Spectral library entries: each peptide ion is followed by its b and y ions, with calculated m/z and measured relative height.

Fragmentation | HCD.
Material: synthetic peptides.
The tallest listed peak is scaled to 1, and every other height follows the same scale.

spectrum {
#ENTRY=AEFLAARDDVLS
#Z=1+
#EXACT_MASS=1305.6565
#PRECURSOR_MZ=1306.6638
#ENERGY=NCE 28
{348.155, 0.078}(b3+) {461.239, 0.072}(b4+) {532.277, 0.101}(b5+)
{603.314, 0.061}(b6+) {704.357, 0.033}(y6+) {759.415, 0.124}(b7+)
{775.394, 0.030}(y7+) {846.432, 0.052}(y8+) {874.442, 0.201}(b8+)
{959.516, 0.029}(y9+) {989.469, 1.000}(b9+) {1088.537, 0.197}(b10+)
{1106.584, 0.470}(y10+) {1201.621, 0.489}(b11+)
}

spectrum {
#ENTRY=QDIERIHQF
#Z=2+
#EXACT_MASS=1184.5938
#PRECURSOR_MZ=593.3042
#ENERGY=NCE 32
{166.086, 0.268}(y1+) {244.093, 0.336}(b2+) {294.145, 0.245}(y2+)
{357.177, 0.093}(b3+) {431.204, 0.145}(y3+) {446.735, 0.669}(b7++)
{471.761, 0.158}(y7++) {510.765, 0.423}(b8++) {642.321, 0.187}(b5+)
{700.389, 0.202}(y5+) {755.405, 0.267}(b6+) {829.432, 0.387}(y6+)
{892.464, 1.000}(b7+) {942.516, 0.380}(y7+) {1057.542, 0.339}(y8+)
}

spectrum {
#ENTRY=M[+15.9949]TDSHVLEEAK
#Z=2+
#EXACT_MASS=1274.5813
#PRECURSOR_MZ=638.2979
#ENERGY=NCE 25
{147.113, 0.367}(y1+) {218.150, 1.000}(y2+) {249.090, 0.341}(b2+)
{347.193, 0.314}(y3+) {364.117, 0.137}(b3+) {413.227, 0.051}(y7++)
{451.149, 0.098}(b4+) {456.743, 0.128}(y8++) {465.205, 0.043}(b8++)
{476.235, 0.280}(y4+) {514.256, 0.186}(y9++) {529.727, 0.148}(b9++)
{564.780, 0.124}(y10++) {588.208, 0.216}(b5+) {589.319, 0.468}(y5+)
{687.277, 0.350}(b6+) {688.388, 0.299}(y6+) {800.361, 0.193}(b7+)
{825.446, 0.241}(y7+) {912.479, 0.278}(y8+) {929.403, 0.248}(b8+)
{1027.505, 0.355}(y9+) {1058.446, 0.570}(b9+) {1128.553, 0.106}(y10+)
{1129.483, 0.258}(b10+)
}

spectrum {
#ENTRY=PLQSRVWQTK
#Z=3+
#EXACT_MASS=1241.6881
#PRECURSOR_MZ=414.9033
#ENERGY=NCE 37
{147.113, 1.000}(y1+) {211.144, 0.344}(b2+) {248.160, 0.919}(y2+)
{291.672, 0.194}(b5++) {339.203, 0.084}(b3+) {376.219, 0.107}(y3+)
{434.245, 0.032}(b7++) {452.754, 0.083}(y7++) {498.275, 0.019}(b8++)
{516.783, 0.218}(y8++) {562.298, 0.134}(y4+) {573.325, 0.231}(y9++)
{582.336, 0.139}(b5+) {661.367, 0.061}(y5+) {681.404, 0.088}(b6+)
{817.468, 0.031}(y6+) {867.484, 0.074}(b7+) {904.500, 0.322}(y7+)
{995.542, 0.016}(b8+) {1032.558, 0.128}(y8+)
}

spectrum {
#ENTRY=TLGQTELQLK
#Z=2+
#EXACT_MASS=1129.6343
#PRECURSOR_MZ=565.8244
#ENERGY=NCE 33
{147.113, 0.157}(y1+) {215.139, 0.460}(b2+) {260.197, 0.096}(y2+)
{272.160, 0.111}(b3+) {366.219, 0.009}(y6++) {388.255, 0.079}(y3+)
{400.219, 0.049}(b4+) {430.248, 0.020}(y7++) {458.759, 0.012}(y8++)
{501.267, 0.026}(b5+) {501.340, 0.111}(y4+) {515.301, 0.012}(y9++)
{630.382, 0.107}(y5+) {731.430, 0.307}(y6+) {859.488, 0.080}(y7+)
{916.510, 1.000}(y8+) {1029.594, 0.015}(y9+)
}

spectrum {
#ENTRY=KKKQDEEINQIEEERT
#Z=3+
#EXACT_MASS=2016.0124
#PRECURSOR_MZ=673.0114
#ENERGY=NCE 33
{120.066, 0.022}(y1+) {129.102, 0.221}(b2++) {257.197, 0.078}(b2+)
{276.167, 0.129}(y2+) {314.692, 0.014}(b5++) {332.151, 0.015}(y5++)
{379.214, 0.038}(b6++) {385.292, 0.036}(b3+) {388.693, 0.017}(y6++)
{405.209, 0.278}(y3+) {443.735, 0.281}(b7++) {452.722, 0.012}(y7++)
{500.277, 0.273}(b8++) {509.744, 0.017}(y8++) {513.351, 0.021}(b4+)
{534.252, 0.292}(y4+) {557.299, 0.270}(b9++) {621.328, 0.368}(b10++)
{628.378, 0.054}(b5+) {663.294, 1.000}(y5+) {677.870, 0.093}(b11++)
{742.391, 0.018}(b12++) {757.420, 0.041}(b6+) {776.378, 0.487}(y6+)
{806.912, 0.009}(b13++) {880.919, 0.009}(y14++) {886.463, 0.151}(b7+)
{904.437, 0.154}(y7+) {944.966, 0.011}(y15++) {999.547, 0.083}(b8+)
{1018.480, 0.165}(y8+) {1113.590, 0.048}(b9+) {1131.564, 0.016}(y9+)
{1241.648, 0.018}(b10+)
}

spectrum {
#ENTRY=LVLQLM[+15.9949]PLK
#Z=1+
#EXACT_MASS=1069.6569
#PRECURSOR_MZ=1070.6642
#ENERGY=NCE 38
{147.113, 0.231}(y1+) {213.160, 1.000}(b2+) {260.197, 0.224}(y2+)
{326.244, 0.341}(b3+) {357.250, 0.892}(y3+) {454.302, 0.457}(b4+)
{504.285, 0.129}(y4+) {567.386, 0.135}(b5+) {617.369, 0.036}(y5+)
}

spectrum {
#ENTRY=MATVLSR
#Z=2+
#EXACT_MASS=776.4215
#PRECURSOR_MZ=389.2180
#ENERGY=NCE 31
{175.119, 0.317}(y1+) {203.085, 0.292}(b2+) {262.151, 0.136}(y2+)
{304.133, 0.071}(b3+) {375.235, 0.616}(y3+) {474.303, 0.370}(y4+)
{575.351, 1.000}(y5+) {646.388, 0.681}(y6+)
}

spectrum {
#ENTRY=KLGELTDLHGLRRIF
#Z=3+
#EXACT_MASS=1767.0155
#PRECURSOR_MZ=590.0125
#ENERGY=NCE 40
{166.086, 0.219}(y1+) {242.186, 0.049}(b2+) {449.772, 0.119}(y7++)
{506.314, 1.000}(y8++) {563.828, 0.067}(y9++) {614.352, 0.073}(y10++)
{670.893, 0.231}(y11++) {735.415, 0.138}(y12++) {763.926, 0.944}(y13++)
{820.468, 0.520}(y14++)
}

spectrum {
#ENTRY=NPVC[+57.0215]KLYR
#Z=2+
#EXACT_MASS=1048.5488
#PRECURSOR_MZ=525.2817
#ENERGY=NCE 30
{175.119, 0.122}(y1+) {212.103, 0.129}(b2+) {311.171, 0.141}(b3+)
{338.182, 0.136}(y2+) {370.200, 0.081}(y5++) {419.734, 0.127}(y6++)
{451.266, 0.165}(y3+) {468.260, 1.000}(y7++) {579.361, 0.160}(y4+)
{712.381, 0.023}(b6+) {739.392, 0.771}(y5+) {838.460, 0.281}(y6+)
{875.444, 0.008}(b7+) {935.513, 0.077}(y7+)
}

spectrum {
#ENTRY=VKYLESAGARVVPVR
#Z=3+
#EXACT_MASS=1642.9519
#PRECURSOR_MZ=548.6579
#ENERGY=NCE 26
{175.119, 0.016}(y1+) {228.171, 0.123}(b2+) {363.243, 0.002}(y6++)
{371.240, 0.005}(y3+) {391.234, 0.037}(b3+) {427.272, 0.006}(y8++)
{462.791, 0.008}(y9++) {470.309, 0.002}(y4+) {504.318, 0.006}(b4+)
{506.307, 0.057}(y10++) {538.298, 0.003}(b10++) {569.377, 0.003}(y5+)
{570.828, 0.119}(y11++) {587.833, 0.002}(b11++) {627.370, 0.219}(y12++)
{633.361, 0.005}(b5+) {637.367, 0.003}(b12++) {685.893, 0.002}(b13++)
{708.902, 1.000}(y13++) {735.427, 0.003}(b14++) {772.949, 0.025}(y14++)
{791.430, 0.001}(b7+)
}

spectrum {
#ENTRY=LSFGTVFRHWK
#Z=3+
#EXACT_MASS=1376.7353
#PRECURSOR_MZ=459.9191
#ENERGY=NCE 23
{147.113, 0.008}(y1+) {201.123, 0.161}(b2+) {333.192, 0.015}(y2+)
{387.214, 0.010}(y5++) {436.748, 0.007}(y6++) {470.251, 0.004}(y3+)
{487.272, 0.018}(y7++) {515.783, 0.194}(y8++) {589.317, 0.938}(y9++)
{616.322, 0.010}(b10++) {626.352, 0.003}(y4+) {632.833, 1.000}(y10++)
{773.421, 0.014}(y5+) {872.489, 0.002}(y6+) {1030.558, 0.004}(y8+)
}